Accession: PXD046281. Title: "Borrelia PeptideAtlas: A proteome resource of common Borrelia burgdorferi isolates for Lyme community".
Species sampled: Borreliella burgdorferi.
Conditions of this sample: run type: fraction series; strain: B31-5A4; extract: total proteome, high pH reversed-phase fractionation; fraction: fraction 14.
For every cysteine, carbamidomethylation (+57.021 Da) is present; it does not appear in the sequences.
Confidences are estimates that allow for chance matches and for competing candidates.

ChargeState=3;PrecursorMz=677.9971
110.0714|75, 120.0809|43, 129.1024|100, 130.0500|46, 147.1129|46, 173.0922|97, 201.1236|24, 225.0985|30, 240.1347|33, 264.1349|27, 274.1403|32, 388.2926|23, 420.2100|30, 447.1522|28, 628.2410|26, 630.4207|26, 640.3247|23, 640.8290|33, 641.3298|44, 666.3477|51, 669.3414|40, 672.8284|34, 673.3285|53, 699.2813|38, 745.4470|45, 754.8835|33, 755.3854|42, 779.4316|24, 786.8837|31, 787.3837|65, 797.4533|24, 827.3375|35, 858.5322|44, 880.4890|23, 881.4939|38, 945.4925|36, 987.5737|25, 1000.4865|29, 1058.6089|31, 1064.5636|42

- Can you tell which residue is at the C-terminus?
  Residue: lysine (K).

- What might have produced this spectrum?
  1. N(deam)M(ox)HDLAQM(ox)AEIDLEKIK: 0.99

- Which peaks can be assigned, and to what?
  y1: 147.1129
y3: 388.2926
y5: 630.4207
y6: 745.4470
y7: 858.5322
y8: 987.5737
y9: 1058.6089
b5: 628.2410
b6: 699.2813
b7: 827.3375
y1-H2O: 129.1024
H immonium: 110.0714

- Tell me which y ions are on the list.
  y1, y3, y5, y6, y7, y8 and y9.

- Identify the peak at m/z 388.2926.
  The peak at m/z 388.2926 belongs to y3, i.e. the last 3 residues (KIK), charge 1+.

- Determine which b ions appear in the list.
  b5, b6 and b7.

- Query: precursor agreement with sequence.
  Compared with the calculated m/z (677.9957), the error amounts to +2.1 ppm.